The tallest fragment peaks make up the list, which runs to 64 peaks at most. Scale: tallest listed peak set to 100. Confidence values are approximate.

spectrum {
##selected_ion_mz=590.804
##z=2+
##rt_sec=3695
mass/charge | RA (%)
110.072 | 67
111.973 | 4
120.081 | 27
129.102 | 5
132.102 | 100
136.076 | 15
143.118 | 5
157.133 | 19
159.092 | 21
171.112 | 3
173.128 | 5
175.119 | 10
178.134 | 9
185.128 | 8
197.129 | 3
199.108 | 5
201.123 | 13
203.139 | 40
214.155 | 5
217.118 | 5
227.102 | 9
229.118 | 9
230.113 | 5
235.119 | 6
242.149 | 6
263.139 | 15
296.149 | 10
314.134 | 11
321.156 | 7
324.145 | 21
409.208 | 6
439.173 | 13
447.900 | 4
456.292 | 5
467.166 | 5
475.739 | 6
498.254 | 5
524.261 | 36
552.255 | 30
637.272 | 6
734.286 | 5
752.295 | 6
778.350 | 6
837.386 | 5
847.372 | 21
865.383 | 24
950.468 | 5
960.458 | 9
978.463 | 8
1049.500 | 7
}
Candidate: IDWHPESLAL
Est. probability: 99%
Modifications: none
Matched intensity: 72%
Backbone bonds with an ion: 6 of 9
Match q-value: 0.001
Cleavage: one end was not made by the enzyme
Order not fixed by the main ion series: I1-D2, W3-H4, P5-E6
Peaks accounted for: 132.10: y1 +L, 203.14: y2 +A, 229.12: b2 +ID, 552.26: b4 +WH, 778.35: b6 +PE, 865.38: b7 +S, 978.46: b8 +L, 1049.50: b9 +A, 185.13: y2-H2O, 847.37: b7-H2O, 960.46: b8-H2O, 201.12: a2, 524.26: a4, 837.39: a7, 950.47: a8, 199.11: int. PE-CO, 227.10: int. PE, 235.12: int. HP, 296.15: int. WH-CO, 314.13: int. PES, 324.15: int. WH, 439.17: int. DWH, 498.25: int. PESLA, 110.07: Imm-H, 159.09: Imm-W

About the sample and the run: The sample derives from Synechococcus elongatus PCC 7942 = FACHB-805. For digestion, trypsin was used. Spectra were acquired on Q Exactive.